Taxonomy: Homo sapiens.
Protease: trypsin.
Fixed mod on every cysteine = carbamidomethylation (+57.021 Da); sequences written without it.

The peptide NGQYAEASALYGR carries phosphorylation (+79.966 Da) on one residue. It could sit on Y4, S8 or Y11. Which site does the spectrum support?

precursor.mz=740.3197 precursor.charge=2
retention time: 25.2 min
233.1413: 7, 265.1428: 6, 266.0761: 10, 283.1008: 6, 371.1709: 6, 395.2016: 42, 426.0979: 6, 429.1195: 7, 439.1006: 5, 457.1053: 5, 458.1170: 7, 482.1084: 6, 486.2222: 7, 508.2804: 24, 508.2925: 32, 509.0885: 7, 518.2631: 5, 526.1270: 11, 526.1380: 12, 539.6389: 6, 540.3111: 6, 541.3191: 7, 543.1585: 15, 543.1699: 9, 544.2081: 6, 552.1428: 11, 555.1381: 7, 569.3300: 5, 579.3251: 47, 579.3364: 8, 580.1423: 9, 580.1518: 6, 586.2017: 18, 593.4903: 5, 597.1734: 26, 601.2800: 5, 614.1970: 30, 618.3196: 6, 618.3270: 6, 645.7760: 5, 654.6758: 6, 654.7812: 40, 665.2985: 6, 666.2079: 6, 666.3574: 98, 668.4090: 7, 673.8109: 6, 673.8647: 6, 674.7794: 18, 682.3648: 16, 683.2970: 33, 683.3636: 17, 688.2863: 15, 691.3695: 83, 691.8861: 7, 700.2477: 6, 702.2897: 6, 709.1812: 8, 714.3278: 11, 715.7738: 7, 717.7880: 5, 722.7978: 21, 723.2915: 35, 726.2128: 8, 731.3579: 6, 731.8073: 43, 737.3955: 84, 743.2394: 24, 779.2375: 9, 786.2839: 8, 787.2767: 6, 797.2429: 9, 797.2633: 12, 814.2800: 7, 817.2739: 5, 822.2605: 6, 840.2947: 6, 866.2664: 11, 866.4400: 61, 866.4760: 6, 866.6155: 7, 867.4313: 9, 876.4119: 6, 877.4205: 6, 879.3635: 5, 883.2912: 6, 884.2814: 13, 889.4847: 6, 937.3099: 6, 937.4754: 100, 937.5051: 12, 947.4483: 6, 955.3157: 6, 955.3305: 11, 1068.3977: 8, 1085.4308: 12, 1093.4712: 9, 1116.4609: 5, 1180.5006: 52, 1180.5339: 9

What is seen for y6 at 666.3574, y7 at 737.3955 and y9 at 937.4754 fits Y4 and does not fit S8. The site that agrees with y6 at 666.3574, y7 at 737.3955 and y9 at 937.4754 is Y4 and not Y11. NGQY[Phospho]AEASALYGR, modified at Y4.

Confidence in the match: 99%
Explained peaks:
mz,ion
937.4754,y9
666.3574,y6
737.3955,y7
866.4400,y8
1180.5006,y10
579.3251,y5
731.8073,prec-NH3²⁺
395.2016,y3
654.7812,y11²⁺
683.2970,y12²⁺
508.2925,y4
614.1970,b5
597.1734,b5-NH3
743.2394,b6
674.7794,y12-NH3²⁺
586.2017,a5
543.1585,b4
884.2814,b8-NH3
1085.4308,b10
526.1380,b4-NH3
797.2429,b7-NH3
726.2128,b6-NH3
786.2839,a7
1068.3977,b10-NH3
429.1195,internal GQY[Phospho]
814.2800,b7
283.1008,b3-NH3
955.3157,b9-NH3
883.2912,b8-H2O
645.7760,y11-H2O²⁺